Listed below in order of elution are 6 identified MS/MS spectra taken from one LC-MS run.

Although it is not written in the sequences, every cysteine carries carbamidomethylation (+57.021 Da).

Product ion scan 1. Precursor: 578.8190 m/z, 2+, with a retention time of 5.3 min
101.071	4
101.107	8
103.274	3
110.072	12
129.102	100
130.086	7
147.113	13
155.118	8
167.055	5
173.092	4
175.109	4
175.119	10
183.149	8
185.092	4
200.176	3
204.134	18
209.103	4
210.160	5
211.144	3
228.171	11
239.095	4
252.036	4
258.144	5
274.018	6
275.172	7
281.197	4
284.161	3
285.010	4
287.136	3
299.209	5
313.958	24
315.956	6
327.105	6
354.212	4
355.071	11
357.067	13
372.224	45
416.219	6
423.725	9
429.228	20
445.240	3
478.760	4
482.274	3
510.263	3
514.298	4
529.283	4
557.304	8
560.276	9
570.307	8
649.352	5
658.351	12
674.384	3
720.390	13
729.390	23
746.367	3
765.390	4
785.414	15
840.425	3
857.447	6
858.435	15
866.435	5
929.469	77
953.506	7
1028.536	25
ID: KVAEATGQPAGK
ID confidence: 99%
Theoretical neutral mass: 1155.6248 Da; Error: -1.2 ppm; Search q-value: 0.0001; Source protein: AAA ATPase forming ring-shaped complexes (arc, A0A2A2UAT3)
Interpreted peaks: 101.071: immonium Q, 101.107: a1, 129.102: y1-18, 130.086: y1-17, 147.113: y1, 173.092: int(AT), 200.176: a2, 204.134: y2, 210.160: b2-18, 211.144: b2-17, 228.171: b2, 258.144: y3-17, 275.172: y3, 281.197: b3-18, 287.136: int(TGQ), 299.209: b3, 354.212: y4-18, 372.224: y4, 557.304: y6, 570.307: precursor-17^2, 658.351: y7, 729.390: y8, 785.414: b8, 840.425: y9-18, 858.435: y9, 929.469: y10, 953.506: b10, 1028.536: y11

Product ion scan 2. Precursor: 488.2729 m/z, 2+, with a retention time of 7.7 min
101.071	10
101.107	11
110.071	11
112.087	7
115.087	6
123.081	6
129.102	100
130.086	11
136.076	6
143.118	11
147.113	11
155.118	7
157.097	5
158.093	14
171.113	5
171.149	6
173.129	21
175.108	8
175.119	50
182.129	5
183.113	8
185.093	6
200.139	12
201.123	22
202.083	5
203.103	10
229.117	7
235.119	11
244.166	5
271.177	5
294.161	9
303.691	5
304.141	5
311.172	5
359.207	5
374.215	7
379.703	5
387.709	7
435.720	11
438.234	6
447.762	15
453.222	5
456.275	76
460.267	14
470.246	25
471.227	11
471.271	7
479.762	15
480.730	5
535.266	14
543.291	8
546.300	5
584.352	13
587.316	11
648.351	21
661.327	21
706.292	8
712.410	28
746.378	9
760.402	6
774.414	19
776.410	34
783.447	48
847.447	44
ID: KAQLNM(+15.99)VR
ID confidence: 99%
Theoretical neutral mass: 974.5331 Da; Error: -1.9 ppm; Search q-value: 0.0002
Interpreted peaks: 101.071: immonium Q, 101.107: a1, 112.087: immonium R-17, 158.093: y1-17, 175.119: y1, 182.129: b2-18, 183.113: b2-17, 200.139: b2, 311.172: b3-17, 456.275: precursor-64^2, 471.271: y4-64, 479.762: precursor-17^2, 535.266: y4, 584.352: y5-64, 648.351: y5, 712.410: y6-64, 776.410: y6, 783.447: y7-64, 847.447: y7

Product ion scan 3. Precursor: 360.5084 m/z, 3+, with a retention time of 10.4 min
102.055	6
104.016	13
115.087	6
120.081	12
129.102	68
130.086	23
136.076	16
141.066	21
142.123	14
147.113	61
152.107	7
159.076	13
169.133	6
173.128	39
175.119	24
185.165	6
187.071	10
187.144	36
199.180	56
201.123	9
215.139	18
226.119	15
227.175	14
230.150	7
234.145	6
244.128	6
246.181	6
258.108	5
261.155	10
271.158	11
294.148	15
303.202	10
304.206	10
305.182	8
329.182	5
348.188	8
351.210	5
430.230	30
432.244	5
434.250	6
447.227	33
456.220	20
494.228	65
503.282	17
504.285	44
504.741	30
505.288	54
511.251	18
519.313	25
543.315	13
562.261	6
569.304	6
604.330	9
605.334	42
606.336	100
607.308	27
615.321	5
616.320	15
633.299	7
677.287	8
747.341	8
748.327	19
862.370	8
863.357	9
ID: ADFREEANK
ID confidence: 98%
Theoretical neutral mass: 1078.5043 Da; Error: -0.9 ppm; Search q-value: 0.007
Interpreted peaks: 102.055: immonium E, 120.081: immonium F, 129.102: y1-18, 130.086: y1-17, 147.113: y1, 159.076: a2, 187.071: b2, 244.128: y2-17, 261.155: y2, 447.227: y7^2, 504.741: y8^2, 748.327: b6

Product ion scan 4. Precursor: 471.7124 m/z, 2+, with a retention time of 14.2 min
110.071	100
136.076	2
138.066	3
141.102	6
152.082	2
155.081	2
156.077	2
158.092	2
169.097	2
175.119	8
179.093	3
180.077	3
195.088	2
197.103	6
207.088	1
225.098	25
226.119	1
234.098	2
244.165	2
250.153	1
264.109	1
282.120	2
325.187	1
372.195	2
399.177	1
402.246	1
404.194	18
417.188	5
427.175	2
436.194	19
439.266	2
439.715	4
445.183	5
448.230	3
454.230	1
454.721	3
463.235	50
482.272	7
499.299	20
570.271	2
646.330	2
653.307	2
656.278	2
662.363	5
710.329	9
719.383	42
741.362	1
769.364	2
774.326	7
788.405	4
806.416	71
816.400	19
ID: APGM(+15.99)TM(+15.99)FR
ID confidence: 90%
Theoretical neutral mass: 941.4099 Da; Error: +0.4 ppm; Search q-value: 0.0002
Interpreted peaks: 141.102: a2, 158.092: y1-17, 169.097: b2, 175.119: y1, 226.119: b3, 404.194: y7-64^2, 436.194: y7^2, 439.715: precursor-64^2, 570.271: y4, 653.307: y5-64, 710.329: y6-64, 774.326: y6

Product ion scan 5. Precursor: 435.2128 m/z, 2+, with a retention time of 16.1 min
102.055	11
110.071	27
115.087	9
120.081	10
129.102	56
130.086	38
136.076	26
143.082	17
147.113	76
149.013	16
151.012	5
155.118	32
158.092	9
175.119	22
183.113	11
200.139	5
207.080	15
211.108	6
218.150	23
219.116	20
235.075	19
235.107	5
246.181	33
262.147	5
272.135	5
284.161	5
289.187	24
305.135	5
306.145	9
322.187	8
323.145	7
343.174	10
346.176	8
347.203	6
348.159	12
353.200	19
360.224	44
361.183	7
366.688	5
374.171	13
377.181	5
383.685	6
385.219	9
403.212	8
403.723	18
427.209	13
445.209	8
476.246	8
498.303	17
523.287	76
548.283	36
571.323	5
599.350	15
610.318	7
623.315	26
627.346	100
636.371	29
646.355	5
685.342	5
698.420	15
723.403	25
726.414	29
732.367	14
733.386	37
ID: M(+15.99)VFETAR
ID confidence: 90%
Theoretical neutral mass: 868.4113 Da; Error: -0.3 ppm; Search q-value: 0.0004; Source protein: Arginine--tRNA ligase (argS, A0AA37BZF1)
Interpreted peaks: 102.055: immonium E, 120.081: immonium F, 158.092: y1-17, 175.119: y1, 183.113: b2-64, 219.116: a2, 347.203: y3, 403.212: precursor-64^2, 476.246: y4, 623.315: y5

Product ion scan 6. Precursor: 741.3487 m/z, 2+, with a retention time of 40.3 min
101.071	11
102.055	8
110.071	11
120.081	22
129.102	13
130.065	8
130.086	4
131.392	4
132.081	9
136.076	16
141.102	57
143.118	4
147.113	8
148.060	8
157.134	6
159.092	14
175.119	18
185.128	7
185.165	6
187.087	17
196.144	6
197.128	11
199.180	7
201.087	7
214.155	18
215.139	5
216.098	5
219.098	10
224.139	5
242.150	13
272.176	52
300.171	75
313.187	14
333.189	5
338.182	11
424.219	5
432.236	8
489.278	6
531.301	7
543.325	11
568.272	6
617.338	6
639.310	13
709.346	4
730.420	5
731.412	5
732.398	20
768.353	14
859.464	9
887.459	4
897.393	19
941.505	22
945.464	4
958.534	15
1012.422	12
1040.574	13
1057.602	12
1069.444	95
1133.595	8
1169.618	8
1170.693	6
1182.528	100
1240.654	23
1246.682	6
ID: LWLGDEEATEYR
ID confidence: 99%
Theoretical neutral mass: 1480.6834 Da; Error: -0.4 ppm; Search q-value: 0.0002; Source protein: Alanine racemase (C0Q91_15805, A0A2A2UIX9)
Interpreted peaks: 102.055: immonium E, 136.076: immonium Y, 159.092: immonium W, 175.119: y1, 201.087: int(EA), 272.176: a2, 300.171: b2, 338.182: y2, 568.272: y4, 639.310: y5, 768.353: y6, 897.393: y7, 1012.422: y8, 1069.444: y9, 1182.528: y10

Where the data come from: For digestion, trypsin was used. The instrument was Orbitrap Exploris 480, and the fragmentation method was HCD.